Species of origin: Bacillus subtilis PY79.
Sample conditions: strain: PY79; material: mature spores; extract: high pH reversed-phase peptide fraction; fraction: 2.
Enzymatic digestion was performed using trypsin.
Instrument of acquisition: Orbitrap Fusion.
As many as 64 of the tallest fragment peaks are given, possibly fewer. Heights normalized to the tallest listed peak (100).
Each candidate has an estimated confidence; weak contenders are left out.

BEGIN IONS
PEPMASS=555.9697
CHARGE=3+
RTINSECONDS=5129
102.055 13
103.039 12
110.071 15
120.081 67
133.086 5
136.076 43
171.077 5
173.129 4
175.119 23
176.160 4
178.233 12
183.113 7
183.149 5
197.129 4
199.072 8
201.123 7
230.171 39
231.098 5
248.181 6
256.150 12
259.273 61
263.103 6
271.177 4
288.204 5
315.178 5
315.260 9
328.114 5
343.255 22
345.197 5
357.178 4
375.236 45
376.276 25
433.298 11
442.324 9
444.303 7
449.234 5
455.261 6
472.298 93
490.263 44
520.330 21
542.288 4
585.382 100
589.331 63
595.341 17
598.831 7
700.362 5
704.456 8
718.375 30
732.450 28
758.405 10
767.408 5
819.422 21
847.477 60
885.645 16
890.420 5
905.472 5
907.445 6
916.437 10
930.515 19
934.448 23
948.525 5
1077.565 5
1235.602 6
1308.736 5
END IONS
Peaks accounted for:
175.12: y1+
288.20: y2+
375.24: y3+
490.26: y4+
589.33: y5+
718.38: y6+
819.42: y7+
934.45: y8+
343.26: b1+
472.30: b2+
585.38: b3+
732.45: b4+
847.48: b5+
948.53: b6+
1077.57: b7+
271.18: y2-NH3+
700.36: y6-H2O+
916.44: y8-H2O+
930.52: b6-H2O+
315.26: a1+
444.30: a2+
704.46: a4+
173.13: internal SI-CO
183.11: internal SI-H2O
201.12: internal SI
231.10: internal TE
263.10: internal FD
102.06: imm E
120.08: imm F
230.17: tag ion
Candidates, best first:
1. [+229.1629]-IELFDTEVDSIR (0.99)
Modified residues: a TMT 6/10/11-plex tag on the N-terminus; Formula: C71[13C]4H121N16[15N]O25; Theoretical neutral mass: 1664.8824 Da; Bonds covered: 11 of 11; Protein match: Transcription-repair-coupling factor (mfd, P37474); Precursor neutral mass: 1664.887 Da